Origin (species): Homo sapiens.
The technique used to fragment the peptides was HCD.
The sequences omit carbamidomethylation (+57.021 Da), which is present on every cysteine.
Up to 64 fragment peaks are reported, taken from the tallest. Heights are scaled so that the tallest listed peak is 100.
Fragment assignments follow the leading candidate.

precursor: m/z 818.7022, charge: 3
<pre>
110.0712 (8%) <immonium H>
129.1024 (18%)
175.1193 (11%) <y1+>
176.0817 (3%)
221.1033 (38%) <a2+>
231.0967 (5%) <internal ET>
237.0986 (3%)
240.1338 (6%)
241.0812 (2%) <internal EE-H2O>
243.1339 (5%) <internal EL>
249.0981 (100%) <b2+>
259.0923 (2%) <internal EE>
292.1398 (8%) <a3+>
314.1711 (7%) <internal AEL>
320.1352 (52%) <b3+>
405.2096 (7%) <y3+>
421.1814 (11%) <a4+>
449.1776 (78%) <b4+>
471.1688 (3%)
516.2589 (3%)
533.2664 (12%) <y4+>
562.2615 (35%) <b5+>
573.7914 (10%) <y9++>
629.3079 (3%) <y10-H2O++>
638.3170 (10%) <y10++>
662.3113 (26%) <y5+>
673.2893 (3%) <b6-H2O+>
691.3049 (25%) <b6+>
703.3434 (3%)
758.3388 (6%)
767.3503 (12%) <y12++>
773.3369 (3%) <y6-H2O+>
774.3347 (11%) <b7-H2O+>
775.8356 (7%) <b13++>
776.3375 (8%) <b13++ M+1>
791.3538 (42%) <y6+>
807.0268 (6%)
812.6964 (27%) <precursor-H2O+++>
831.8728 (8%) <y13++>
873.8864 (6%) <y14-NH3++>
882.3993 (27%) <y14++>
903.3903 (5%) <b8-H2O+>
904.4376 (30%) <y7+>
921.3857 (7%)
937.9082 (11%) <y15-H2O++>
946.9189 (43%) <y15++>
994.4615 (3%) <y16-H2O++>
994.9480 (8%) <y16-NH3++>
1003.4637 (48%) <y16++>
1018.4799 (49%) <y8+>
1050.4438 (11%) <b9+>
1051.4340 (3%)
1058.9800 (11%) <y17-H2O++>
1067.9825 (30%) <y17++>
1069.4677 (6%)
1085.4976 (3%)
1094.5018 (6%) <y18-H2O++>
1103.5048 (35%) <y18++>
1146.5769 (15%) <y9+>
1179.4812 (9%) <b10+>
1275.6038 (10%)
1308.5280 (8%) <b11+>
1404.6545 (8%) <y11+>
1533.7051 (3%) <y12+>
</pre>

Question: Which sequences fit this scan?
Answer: [Gln->pyro-Glu]-QHAELETEEEEKNLEEQTER
Match probability: 0.99
Alternative assignments: none found

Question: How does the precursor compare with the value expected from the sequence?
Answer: Taking 818.7016 as the calculated m/z, the error equals +0.7 ppm.

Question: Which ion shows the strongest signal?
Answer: m/z 249.0981 is assigned as b2+, that is, the first 2 residues (QH), charge 1+.